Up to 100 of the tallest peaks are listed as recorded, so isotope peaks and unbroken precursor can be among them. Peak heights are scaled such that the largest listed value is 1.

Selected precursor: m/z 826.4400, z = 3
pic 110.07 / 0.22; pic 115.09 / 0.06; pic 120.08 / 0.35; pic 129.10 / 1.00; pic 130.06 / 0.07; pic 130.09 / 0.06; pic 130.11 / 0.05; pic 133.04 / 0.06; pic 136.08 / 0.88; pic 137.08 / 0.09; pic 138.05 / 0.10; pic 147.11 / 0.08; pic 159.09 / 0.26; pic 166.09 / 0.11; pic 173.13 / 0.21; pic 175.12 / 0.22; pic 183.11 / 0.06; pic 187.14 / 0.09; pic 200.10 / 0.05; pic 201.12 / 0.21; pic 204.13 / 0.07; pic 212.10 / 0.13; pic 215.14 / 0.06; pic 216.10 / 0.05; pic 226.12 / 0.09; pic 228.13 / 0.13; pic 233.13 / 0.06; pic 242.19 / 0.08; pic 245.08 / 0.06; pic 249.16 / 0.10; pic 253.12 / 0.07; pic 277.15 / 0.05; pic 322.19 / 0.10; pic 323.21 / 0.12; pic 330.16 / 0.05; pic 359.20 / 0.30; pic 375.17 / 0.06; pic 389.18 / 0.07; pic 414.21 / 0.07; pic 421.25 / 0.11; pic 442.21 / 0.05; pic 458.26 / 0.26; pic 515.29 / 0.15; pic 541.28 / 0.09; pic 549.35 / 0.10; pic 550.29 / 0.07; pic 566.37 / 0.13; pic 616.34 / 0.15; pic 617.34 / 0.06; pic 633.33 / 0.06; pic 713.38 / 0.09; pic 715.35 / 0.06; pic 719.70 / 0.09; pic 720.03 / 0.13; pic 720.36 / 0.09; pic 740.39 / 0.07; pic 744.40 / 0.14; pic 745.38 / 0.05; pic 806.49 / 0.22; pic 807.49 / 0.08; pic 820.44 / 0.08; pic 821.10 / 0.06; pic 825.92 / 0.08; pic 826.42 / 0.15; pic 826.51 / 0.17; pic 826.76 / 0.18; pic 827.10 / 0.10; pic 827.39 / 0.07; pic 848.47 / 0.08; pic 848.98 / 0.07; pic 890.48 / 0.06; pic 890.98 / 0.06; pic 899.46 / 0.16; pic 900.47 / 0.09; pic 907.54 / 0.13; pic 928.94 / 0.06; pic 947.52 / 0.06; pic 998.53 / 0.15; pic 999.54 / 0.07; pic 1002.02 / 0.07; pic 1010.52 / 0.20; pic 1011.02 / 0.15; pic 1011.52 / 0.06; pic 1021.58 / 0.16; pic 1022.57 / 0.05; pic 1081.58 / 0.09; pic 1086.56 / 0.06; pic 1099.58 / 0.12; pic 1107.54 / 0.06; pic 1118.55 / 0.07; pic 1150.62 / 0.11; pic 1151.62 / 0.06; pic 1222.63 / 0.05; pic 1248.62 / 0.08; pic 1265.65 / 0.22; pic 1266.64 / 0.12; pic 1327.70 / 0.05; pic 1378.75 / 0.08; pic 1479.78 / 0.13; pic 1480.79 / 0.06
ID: KLTDPTGWVTIDENTGSIKVFR
Confidence: 0.99
From protein: Desmocollin-2 (DSC2, Q02487)
Neutral mass: 2476.298 Da
Residues the ladder does not order: K1-L2, T3-D4, P5-G7, G16-I18
Fragment assignments:
y1: 175.12
y2: 322.19
y3: 421.25
y4: 549.35
y7: 806.49
y8: 907.54
y9: 1021.58
y10: 1150.62
y11: 1265.65
y11++: 633.33
y12: 1378.75
y13: 1479.78
y13++: 740.39
y18++: 1010.52
y20++: 1118.55
b2: 242.19
b4: 458.26
b7: 713.38
b8: 899.46
b9: 998.53
b10: 1099.58
b10++: 550.29
b12: 1327.70
y5-NH3++: 323.21
y11-NH3: 1248.62
y18-NH3++: 1002.02
b10-H2O: 1081.58
b10-H2O++: 541.28
precursor-H2O+++: 820.44
int. LTD: 330.16
int. PTGW: 442.21
imm F: 120.08
imm W: 159.09
y7 isotope: 807.49
b8 isotope: 900.47
b9 isotope: 999.54
y18++ isotope: 1011.02
y18++ 2nd isotope: 1011.52
y10 isotope: 1151.62
y11 isotope: 1266.64
y13 isotope: 1480.79

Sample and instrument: The sample analysed here came from Homo sapiens. Recorded for this sample: material: urine; clinical group: healthy; extract: protein fraction (ultrafiltration retentate, digested); fraction: fraction 7-9; method: LC-MS/MS, Q Exactive. Fragmentation type: HCD.